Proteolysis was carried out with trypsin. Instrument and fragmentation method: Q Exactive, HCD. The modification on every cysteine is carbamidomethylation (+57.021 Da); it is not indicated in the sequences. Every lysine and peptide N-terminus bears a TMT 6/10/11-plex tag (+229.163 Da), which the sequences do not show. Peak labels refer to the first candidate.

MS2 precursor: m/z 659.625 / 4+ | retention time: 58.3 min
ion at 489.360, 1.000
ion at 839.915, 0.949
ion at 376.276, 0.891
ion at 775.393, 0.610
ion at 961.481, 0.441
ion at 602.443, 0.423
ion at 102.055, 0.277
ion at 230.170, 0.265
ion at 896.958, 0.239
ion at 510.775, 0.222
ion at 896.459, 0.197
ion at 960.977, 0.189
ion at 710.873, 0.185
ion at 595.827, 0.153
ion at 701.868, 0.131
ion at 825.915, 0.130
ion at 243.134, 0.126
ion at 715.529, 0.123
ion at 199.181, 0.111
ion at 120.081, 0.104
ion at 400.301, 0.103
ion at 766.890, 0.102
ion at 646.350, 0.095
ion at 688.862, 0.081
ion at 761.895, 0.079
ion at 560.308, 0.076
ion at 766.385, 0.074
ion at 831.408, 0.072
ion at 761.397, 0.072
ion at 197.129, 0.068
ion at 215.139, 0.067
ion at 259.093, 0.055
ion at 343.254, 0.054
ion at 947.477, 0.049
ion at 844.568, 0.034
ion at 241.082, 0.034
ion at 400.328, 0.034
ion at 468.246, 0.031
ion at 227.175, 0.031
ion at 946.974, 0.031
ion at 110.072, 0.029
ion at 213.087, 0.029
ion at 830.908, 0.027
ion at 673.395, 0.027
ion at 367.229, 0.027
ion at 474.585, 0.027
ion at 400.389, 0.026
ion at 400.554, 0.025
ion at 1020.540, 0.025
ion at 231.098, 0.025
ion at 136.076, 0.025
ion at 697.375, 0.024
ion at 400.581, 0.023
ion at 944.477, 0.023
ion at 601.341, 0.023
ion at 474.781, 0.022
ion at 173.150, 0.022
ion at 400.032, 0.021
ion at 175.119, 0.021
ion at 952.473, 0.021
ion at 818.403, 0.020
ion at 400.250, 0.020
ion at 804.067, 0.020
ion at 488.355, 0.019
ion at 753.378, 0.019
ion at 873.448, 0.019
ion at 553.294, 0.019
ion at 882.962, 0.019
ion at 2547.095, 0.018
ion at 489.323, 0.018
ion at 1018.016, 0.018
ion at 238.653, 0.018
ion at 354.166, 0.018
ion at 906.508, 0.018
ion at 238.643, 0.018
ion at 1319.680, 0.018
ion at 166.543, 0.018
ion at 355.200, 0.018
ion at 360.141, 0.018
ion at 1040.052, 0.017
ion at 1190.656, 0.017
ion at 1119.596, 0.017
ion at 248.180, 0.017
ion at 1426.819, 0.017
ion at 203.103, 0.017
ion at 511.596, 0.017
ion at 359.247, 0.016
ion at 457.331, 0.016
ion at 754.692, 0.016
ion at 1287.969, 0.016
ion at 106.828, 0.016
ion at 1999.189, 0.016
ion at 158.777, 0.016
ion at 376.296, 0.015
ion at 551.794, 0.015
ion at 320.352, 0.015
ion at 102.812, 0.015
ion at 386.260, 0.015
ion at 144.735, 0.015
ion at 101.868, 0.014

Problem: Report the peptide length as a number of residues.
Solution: The peptide is 19 residues long.

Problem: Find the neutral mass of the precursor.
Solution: Taking the proton mass 1.00728 off the m/z and then multiplying by 4 gives 2634.471 Da.

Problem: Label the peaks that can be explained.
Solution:
* 376.276 = y1
* 489.360 = y2
* 602.443 = y3
* 715.529 = y4
* 844.568 = y5
* 367.229 = b1
* 553.294 = b3
* 355.200 = b4^2+
* 1020.540 = b7
* 510.775 = b7^2+
* 560.308 = b8^2+
* 1190.656 = b9
* 595.827 = b9^2+
* 1319.680 = b10
* 710.873 = b11^2+
* 775.393 = b12^2+
* 839.915 = b13^2+
* 896.459 = b14^2+
* 960.977 = b15^2+
* 359.247 = y1-17
* 906.508 = y14-18^2+
* 551.794 = b8-17^2+
* 701.868 = b11-18^2+
* 766.385 = b12-18^2+
* 830.908 = b13-18^2+
* 831.408 = b13-17^2+
* 952.473 = b15-17^2+
* 197.129 = int. PV
* 199.181 = int. LL-28
* 203.103 = int. ET-28
* 213.087 = int. ET-18
* 215.139 = int. EL-28
* 227.175 = int. LL
* 231.098 = int. ET
* 241.082 = int. EE-18
* 243.134 = int. EL
* 259.093 = int. EE
* 360.141 = int. ETE
* 102.055 = E immonium
* 110.072 = H immonium
* 230.170 = intact tag
* 766.890 = b12-18^2+ 13C
* 896.958 = b14^2+ 13C

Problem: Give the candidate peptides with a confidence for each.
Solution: HGERPVDVAETEELELLLK (very high, 99%)